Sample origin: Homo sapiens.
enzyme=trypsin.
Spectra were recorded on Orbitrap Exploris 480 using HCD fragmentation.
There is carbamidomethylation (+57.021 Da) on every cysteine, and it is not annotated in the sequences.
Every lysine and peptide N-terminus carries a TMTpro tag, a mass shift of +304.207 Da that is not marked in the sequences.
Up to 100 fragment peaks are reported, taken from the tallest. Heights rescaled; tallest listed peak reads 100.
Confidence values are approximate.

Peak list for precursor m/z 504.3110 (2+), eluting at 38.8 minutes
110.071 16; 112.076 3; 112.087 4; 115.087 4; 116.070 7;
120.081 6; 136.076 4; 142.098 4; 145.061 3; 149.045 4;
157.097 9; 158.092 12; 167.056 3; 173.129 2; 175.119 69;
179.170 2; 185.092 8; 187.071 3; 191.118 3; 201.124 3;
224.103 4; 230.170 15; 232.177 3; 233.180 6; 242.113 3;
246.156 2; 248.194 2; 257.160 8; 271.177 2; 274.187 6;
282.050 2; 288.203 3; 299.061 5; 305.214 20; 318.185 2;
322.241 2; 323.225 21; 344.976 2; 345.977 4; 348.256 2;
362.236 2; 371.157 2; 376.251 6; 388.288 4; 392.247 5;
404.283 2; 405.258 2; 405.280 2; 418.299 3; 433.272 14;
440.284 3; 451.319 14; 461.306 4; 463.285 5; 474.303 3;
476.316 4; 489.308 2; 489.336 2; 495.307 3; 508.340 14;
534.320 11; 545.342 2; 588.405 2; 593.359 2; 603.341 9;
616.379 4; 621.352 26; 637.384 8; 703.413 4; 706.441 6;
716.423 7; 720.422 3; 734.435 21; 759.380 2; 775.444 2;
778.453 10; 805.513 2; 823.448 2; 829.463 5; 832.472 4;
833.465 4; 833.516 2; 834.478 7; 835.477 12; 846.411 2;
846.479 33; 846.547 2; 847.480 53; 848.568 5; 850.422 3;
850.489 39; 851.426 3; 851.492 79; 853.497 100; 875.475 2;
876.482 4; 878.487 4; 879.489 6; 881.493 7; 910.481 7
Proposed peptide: SAASLVR, probable
Chemical formula: C37[13C]7H79N11[15N]2O13 | Explained intensity: 25% | Bonds covered: 6 of 6 | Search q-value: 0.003 | From protein: Zinc finger protein 185 (ZNF185, O15231) | Protein positions: 114-120 | Organism: Homo sapiens | Neutral mass: 1006.607 Da
Ions assigned: 175.12 = y1, 274.19 = y2, 474.30 = y4, 545.34 = y5, 616.38 = y6, 392.25 = b1, 463.29 = b2, 534.32 = b3, 621.35 = b4, 734.44 = b5, 158.09 = y1-NH3, 257.16 = y2-NH3, 603.34 = b4-H2O, 716.42 = b5-H2O, 593.36 = a4, 706.44 = a5, 495.31 = p-H2O²⁺, 112.09 = immonium R-NH3, 305.21 = whole tag